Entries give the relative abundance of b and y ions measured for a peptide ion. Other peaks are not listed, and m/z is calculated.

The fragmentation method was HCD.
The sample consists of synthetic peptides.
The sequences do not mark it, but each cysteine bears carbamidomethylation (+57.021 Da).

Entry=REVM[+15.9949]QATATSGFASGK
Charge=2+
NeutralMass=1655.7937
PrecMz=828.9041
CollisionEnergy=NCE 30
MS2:
147.1128(21) y1
204.1343(52) y2
291.1663(100) y3
362.2034(58) y4
502.7451(15) b9^2
509.2718(9) y5
566.2933(30) y6
574.7719(6) b11^2
648.3061(6) b12^2
653.3253(27) y7
731.3505(12) b6
754.3730(39) y8
825.4101(18) y9
832.3982(21) b7
903.4353(24) b8
926.4578(9) y10
997.4949(9) y11
1004.4830(21) b9
1091.5150(18) b10
1148.5365(36) b11
1295.6049(30) b12
1366.6420(52) b13
1453.6740(24) b14
1510.6954(9) b15

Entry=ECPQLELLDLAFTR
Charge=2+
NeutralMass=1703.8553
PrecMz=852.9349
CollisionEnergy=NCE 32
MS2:
175.1190(14) y1
276.1666(14) y2
290.0805(49) b2
423.2350(27) y3
494.2722(31) y4
515.1918(9) b4
607.3562(76) y5
628.2759(9) b5
659.8719(2) y11^2
708.3983(71) y12^2
722.3832(67) y6
757.3185(3) b6
788.4136(2) y13^2
835.4672(66) y7
870.4026(3) b7
948.5513(78) y8
1077.5939(100) y9
1190.6780(91) y10
1318.7366(12) y11
1415.7893(74) y12

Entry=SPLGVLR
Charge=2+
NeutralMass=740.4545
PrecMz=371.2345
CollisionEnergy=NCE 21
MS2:
175.1190(3) y1
185.0921(32) b2
279.1921(10) y5^2
288.2030(5) y2
298.1761(12) b3
327.7185(100) y6^2
355.1976(3) b4
387.2714(7) y3
444.2929(80) y4
454.2660(2) b5
557.3770(57) y5
567.3501(1) b6
654.4297(3) y6

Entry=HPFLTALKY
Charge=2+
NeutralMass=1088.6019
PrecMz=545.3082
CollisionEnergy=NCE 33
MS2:
182.0812(16) y1
235.1190(100) b2
310.1761(67) y2
382.1874(7) b3
423.2602(8) y3
454.7713(15) b8^2
476.7787(22) y8^2
494.2973(7) y4
495.2714(9) b4
595.3450(11) y5
596.3191(11) b5
667.3562(57) b6
708.4291(15) y6
780.4403(60) b7
855.4974(18) y7
908.5353(3) b8
952.5502(29) y8

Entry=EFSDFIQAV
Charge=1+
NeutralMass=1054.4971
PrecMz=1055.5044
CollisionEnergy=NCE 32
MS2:
118.0863(21) y1
277.1183(49) b2
317.1819(29) y3
364.1503(10) b3
430.2660(5) y4
479.1772(98) b4
626.2457(100) b5
739.3297(29) b6
867.3883(6) b7
938.4254(8) b8

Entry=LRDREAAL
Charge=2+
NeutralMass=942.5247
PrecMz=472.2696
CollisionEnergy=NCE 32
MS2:
132.1019(8) y1
203.1390(6) y2
270.1924(2) b2
271.1639(3) b4^2
335.6852(6) b5^2
371.2037(4) b6^2
385.2194(5) b3
406.7223(5) b7^2
415.7276(100) y7^2
559.3198(7) y5
674.3468(11) y6

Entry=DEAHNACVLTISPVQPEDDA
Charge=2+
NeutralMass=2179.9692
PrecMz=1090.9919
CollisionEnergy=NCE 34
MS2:
205.0819(3) y2
245.0768(2) b2
320.1089(2) y3
449.1514(4) y4
453.1729(14) b4
546.2042(100) y5
567.2158(21) b5
638.2529(22) b6
674.2628(8) y6
798.2835(23) b7
870.3840(10) y8
897.3519(28) b8
957.4160(8) y9
1010.4360(24) b9
1111.4836(8) b10
1224.5677(5) b11
1311.5997(7) b12

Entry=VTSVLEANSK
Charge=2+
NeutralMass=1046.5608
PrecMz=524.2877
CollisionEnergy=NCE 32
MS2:
147.1128(13) y1
201.1234(39) b2
234.1448(11) y2
288.1554(8) b3
348.1878(25) y3
387.2238(1) b4
419.2249(44) y4
474.7535(2) y9^2
548.2675(53) y5
661.3515(97) y6
760.4199(27) y7
847.4520(100) y8
948.4996(32) y9